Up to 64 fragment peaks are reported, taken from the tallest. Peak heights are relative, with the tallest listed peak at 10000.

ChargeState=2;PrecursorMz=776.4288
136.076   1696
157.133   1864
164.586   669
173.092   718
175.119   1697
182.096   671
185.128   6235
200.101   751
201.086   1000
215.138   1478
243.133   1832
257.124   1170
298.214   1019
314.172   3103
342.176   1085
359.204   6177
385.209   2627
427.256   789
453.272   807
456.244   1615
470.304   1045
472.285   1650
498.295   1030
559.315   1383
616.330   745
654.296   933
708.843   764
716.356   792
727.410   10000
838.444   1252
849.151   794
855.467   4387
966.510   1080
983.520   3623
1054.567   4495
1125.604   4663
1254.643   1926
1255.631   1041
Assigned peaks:
* 175.119 = y(1)
* 359.204 = y(3)
* 472.285 = y(4)
* 559.315 = y(5)
* 727.410 = y(7)
* 855.467 = y(8)
* 983.520 = y(9)
* 1054.567 = y(10)
* 1125.604 = y(11)
* 1254.643 = y(12)
* 185.128 = b(2)
* 298.214 = b(3)
* 427.256 = b(4)
* 498.295 = b(5)
* 342.176 = y(3)-NH3
* 838.444 = y(8)-NH3
* 966.510 = y(9)-NH3
* 157.133 = a(2)
* 173.092 = int EA-CO
* 200.101 = int AQ
* 201.086 = int EA
* 215.138 = int LE-CO
* 243.133 = int LE
* 257.124 = int QQ
* 314.172 = int ALE
* 385.209 = int ALEA
Candidate sequences: {"LALEAAQQPASLPSR": 0.99}
PTMs: none
Chemical formula: C67H114N20O22
Calculated mass: 1550.8417 Da
Matched intensity: 85%
Backbone bonds with an ion: 11 of 14
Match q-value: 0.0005
Protein: ubiquitinyl hydrolase 1 (PTSG_09392, F2UMH7)
Taxon: Salpingoeca rosetta
Order taken from the database: L1-A2, P9-A10, P13-S14

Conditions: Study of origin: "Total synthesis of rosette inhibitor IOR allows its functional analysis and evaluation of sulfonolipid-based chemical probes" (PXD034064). Digest: trypsin.